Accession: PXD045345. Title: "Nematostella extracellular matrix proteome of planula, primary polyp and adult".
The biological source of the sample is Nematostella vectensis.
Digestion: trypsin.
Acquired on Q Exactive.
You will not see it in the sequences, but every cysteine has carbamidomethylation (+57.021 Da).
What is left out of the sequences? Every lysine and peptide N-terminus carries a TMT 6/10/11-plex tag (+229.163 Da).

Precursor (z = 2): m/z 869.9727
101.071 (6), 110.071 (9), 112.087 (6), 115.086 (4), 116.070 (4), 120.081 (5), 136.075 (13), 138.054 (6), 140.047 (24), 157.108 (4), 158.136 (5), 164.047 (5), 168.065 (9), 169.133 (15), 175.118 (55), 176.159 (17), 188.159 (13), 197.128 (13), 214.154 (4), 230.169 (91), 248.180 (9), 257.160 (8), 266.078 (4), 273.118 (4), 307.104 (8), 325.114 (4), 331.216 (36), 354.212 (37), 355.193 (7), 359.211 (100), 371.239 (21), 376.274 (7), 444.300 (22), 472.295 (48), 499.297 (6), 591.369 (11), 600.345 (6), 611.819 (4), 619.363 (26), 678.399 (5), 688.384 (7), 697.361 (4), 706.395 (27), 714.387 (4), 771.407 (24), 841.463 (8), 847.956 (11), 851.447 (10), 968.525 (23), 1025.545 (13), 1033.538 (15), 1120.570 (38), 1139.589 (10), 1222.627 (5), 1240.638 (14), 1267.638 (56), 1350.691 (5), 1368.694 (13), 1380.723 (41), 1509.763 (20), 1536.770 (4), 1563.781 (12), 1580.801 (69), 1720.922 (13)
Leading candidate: EIFSYVGNTQPVR, 99%
PTMs: only the fixed ones | Calculated mass: 1737.9253 Da | Precursor error: +3.2 ppm | Intensity explained: 75% | Cleavages seen: 10 of 12 | Order not fixed by the main ion series: Y5-V6, P11-V12
Annotation:
  175.12 y1
  371.24 y3
  499.30 y4
  600.35 y5
  714.39 y6
  771.41 y7
  1033.54 y9
  1120.57 y10
  1267.64 y11
  1380.72 y12
  359.21 b1
  472.30 b2
  619.36 b3
  706.40 b4
  968.53 b6
  1025.55 b7
  1139.59 b8
  1240.64 b9
  1368.69 b10
  157.11 y1-H2O
  257.16 y2-NH3
  354.21 y3-NH3
  697.36 y6-NH3
  688.38 b4-H2O
  851.45 b5-H2O
  1222.63 b9-H2O
  1350.69 b10-H2O
  331.22 a1
  444.30 a2
  591.37 a3
  678.40 a4
  169.13 internal-PV-CO
  197.13 internal-PV
  273.12 internal-GNT
  101.07 immonium Q
  112.09 immonium R-NH3
  120.08 immonium F
  136.08 immonium Y
  230.17 tag ion